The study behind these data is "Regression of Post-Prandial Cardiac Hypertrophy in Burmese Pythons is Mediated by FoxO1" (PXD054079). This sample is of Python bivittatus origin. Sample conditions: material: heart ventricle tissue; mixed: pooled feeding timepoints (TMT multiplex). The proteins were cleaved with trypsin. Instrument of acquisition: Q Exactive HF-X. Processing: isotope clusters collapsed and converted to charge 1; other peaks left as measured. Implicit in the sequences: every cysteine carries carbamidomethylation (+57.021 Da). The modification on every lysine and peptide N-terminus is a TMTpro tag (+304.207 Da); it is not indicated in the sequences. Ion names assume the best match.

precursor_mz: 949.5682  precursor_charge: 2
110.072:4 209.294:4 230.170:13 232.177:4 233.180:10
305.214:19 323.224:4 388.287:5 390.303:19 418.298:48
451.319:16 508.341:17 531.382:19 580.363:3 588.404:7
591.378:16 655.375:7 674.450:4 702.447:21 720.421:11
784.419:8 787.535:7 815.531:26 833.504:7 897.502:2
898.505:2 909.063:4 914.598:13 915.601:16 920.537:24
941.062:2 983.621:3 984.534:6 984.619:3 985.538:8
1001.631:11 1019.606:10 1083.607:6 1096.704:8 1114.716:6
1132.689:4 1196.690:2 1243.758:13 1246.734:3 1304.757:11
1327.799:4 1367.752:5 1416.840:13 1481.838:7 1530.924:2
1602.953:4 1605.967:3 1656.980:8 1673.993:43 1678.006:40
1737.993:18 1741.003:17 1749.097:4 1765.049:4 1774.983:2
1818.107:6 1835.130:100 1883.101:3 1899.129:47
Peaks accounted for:
cleaved tag: 305.214
a1+: 390.303
b1+: 418.298
y1+: 451.319
y2+: 508.341
b2+: 531.382
b3+: 588.404
y3-CH4SO+: 591.378
y3+: 655.375
a4+: 674.450
b4+: 702.447
y4-CH4SO+: 720.421
y4+: 784.419
a5+: 787.535
b5+: 815.531
y5-CH4SO+: 833.504
y5+: 897.502
y5+ iso1: 898.505
b6+: 914.598
y6-CH4SO+: 920.537
p-NH3++: 941.062
b7-H2O+: 983.621
y6+: 984.534
b7+: 1001.631
y7-CH4SO+: 1019.606
y7+: 1083.607
b8-H2O+: 1096.704
b8+: 1114.716
y8-CH4SO+: 1132.689
y8+: 1196.690
b9+: 1243.758
y9-CH4SO+: 1246.734
y10+: 1367.752
y11-CH4SO+: 1416.840
Top candidate: ILGNLVSLEM[+15.9949]GK (99%)
Modified residues: oxidation on M10 | Precursor mass error: +0.8 ppm | Cleavages seen: 11 of 11 | Organism: Python bivittatus | Measured neutral mass: 1897.122 Da